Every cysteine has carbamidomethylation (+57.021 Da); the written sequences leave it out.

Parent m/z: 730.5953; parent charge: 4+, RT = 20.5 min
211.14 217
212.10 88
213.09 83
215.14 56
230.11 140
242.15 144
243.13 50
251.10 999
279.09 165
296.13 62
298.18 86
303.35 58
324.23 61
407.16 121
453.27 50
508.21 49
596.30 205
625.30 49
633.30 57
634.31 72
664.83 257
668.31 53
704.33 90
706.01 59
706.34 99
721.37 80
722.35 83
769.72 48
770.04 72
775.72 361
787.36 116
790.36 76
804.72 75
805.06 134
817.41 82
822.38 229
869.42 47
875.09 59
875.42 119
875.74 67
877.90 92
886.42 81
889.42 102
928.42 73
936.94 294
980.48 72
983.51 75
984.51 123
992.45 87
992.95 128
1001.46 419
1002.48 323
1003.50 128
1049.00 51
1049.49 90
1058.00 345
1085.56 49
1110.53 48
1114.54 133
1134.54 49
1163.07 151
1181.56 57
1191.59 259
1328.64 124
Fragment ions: y10 = 1191.59; y10^2+ = 596.30; y11^2+ +H = 664.83; y14^2+ +AED = 822.38; y15^2+ +Q = 886.42; y16^2+ +T = 936.94; y17^2+ +E = 1001.46; y18^2+ +L = 1058.00; y19^2+ +L = 1114.54; y20^2+ +P = 1163.07; y20^3+ = 775.72; b2 +DY = 279.09; b3 +Q = 407.16; b4 +T = 508.21; b21^3+ = 804.72; y15-NH3^2+ = 877.90; y16-NH3^2+ = 928.42; y17-H2O^2+ = 992.45; y17-NH3^2+ = 992.95; y18-H2O^2+ = 1049.00; y18-NH3^2+ = 1049.49; b7-H2O = 787.36; a2 = 251.10; int. PL = 211.14; int. QT-H2O = 212.10; int. LE-CO = 215.14; int. QT = 230.11; int. LE = 243.13; int. SPL = 298.18; int. PLL = 324.23; int. PLLE = 453.27
Assignment: DYQTSPLLETQAEDHPPRLYGCSNK [0.99]
Chemical formula: C125H191N35O44S
Monoisotopic mass: 2918.3505 Da
Precursor error: +0.6 ppm
Explained intensity: 66%
Bonds covered: 13 of 24
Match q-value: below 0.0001
From protein: Scinderin (SCIN, Q9Y6U3)
Protein positions: 598-622
Protein's organism: Homo sapiens
Measured neutral mass: 2918.352 Da
Order not shown by the fragments: D1-Y2, A12-D14, P16-G21, C22-K25

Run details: The specimen is from Homo sapiens. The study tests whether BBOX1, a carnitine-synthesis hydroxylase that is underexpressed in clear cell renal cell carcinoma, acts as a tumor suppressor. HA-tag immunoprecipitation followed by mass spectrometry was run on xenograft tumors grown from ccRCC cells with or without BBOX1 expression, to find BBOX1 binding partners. The sample: material: cell-derived xenograft tumor; extract: HA-agarose immunoprecipitate, tryptic digest. Proteins were proteolysed with trypsin. Instrument = Q Exactive HF; fragmentation = HCD.